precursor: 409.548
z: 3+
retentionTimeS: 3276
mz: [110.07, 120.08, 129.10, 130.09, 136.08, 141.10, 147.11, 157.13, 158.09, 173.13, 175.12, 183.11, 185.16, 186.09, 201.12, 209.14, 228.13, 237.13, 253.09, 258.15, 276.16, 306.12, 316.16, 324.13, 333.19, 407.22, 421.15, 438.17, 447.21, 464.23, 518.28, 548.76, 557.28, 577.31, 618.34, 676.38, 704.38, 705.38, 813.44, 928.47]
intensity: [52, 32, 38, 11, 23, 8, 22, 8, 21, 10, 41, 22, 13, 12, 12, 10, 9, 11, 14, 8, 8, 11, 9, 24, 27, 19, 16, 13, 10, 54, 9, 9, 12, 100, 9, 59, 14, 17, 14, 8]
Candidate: LNADHVIMGTR (0.99)
Mods: none; Calculated monoisotopic mass: 1225.6237 Da; Intensity explained: 63%; Backbone bonds with an ion: 9 of 10
Ion assignments: 577.31 y5, 676.38 y6, 464.23 y4, 110.07 Imm-H, 175.12 y1, 333.19 y3, 324.13 internal ADH, 158.09 y1-NH3, 407.22 y7^2, 813.44 y7, 253.09 internal DH, 438.17 internal NADH, 186.09 internal NA, 557.28 y10^2, 237.13 internal HV, 209.14 internal HV-CO, 548.76 y10-NH3^2, 316.16 y3-NH3, 228.13 b2, 928.47 y8

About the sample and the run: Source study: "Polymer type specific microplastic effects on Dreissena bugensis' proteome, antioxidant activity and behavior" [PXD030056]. The sample was obtained from Dreissena rostriformis bugensis. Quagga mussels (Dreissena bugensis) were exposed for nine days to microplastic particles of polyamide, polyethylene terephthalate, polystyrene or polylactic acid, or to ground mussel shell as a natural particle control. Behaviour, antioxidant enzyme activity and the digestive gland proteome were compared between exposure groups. Recorded for this sample: material: digestive gland. Proteins were proteolysed with trypsin. What were the spectra measured on? Q Exactive HF-X.